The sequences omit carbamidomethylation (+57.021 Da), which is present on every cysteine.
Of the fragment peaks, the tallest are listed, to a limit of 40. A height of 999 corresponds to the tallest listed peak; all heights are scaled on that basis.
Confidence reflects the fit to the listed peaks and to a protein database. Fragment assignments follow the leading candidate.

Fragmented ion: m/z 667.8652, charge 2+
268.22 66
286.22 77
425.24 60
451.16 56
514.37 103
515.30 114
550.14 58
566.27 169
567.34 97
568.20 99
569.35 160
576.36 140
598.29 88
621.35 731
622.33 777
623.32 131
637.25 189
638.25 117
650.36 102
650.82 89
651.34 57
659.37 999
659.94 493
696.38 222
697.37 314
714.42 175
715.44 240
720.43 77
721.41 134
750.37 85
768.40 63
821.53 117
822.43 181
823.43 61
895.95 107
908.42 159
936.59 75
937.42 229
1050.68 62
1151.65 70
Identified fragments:
| m/z | ion |
|---|---|
| 425.24 | y3 +YSR |
| 621.35 | y5 +PV |
| 720.43 | y6 +V |
| 821.53 | y7 +T |
| 936.59 | y8 +D |
| 286.22 | b3 +IAT |
| 514.37 | b5 +LD |
| 714.42 | b7 +TV |
| 268.22 | b3-18 |
| 696.38 | b7-18 |
Putative peptide: IATLDTVPVYSR (prob. 0.99)
Modifications: none | Chemical formula: C60H99N15O19 | Theoretical neutral mass: 1333.7242 Da | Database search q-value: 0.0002 | Order taken from the database: I1-T3, P8-V9, Y10-R12

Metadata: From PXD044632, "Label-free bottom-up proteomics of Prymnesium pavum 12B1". Sample origin: Prymnesium parvum. The sample: strain: 12B1; material: lyophilized cell pellet; extract: tryptic peptides (urea/SDS lysate). Digestion enzyme: trypsin. MS/MS on Orbitrap Fusion, fragmentation by CID. Fragment masses are of low resolution, good to about 0.5 m/z.